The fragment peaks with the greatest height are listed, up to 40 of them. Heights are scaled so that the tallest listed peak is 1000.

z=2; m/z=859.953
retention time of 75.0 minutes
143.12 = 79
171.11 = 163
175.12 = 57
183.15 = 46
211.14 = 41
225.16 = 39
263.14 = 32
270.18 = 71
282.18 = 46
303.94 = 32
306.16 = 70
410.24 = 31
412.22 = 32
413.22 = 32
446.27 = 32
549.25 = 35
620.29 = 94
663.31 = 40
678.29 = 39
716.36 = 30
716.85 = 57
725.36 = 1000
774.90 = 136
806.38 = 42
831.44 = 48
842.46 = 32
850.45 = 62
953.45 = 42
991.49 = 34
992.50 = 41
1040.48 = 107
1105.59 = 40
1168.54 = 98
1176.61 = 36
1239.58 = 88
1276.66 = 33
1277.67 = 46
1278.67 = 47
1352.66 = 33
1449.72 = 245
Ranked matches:
1. GIVPLAQSFKENEMR (prob. 0.99)
Formula: C75H123N21O23S
Explained intensity: 82%
Bonds covered: 13 of 14
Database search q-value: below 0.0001
Residues the ladder does not order: N12-E13
Peak labels: 143.12 = a2; 171.11 = b2; 175.12 = y1; 183.15 = int PL-CO; 211.14 = int PL; 270.18 = b3; 282.18 = int PLA; 306.16 = y2; 410.24 = int PLAQ; 549.25 = y4; 620.29 = y10++; 678.29 = y5; 716.36 = y12-H2O++; 716.85 = y12-NH3++; 725.36 = y12++; 774.90 = y13++; 806.38 = y6; 831.44 = y14++; 953.45 = y7; 1040.48 = y8; 1168.54 = y9; 1239.58 = y10; 1352.66 = y11; 1449.72 = y12

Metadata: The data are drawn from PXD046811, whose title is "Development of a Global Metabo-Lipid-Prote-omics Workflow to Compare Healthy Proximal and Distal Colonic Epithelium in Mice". The analysed material came from Mus musculus. Sample details: genotype: wild type; health: healthy. Proteins were subjected to digestion with trypsin. Fragment spectra were generated by HCD and measured on Q Exactive HF-X.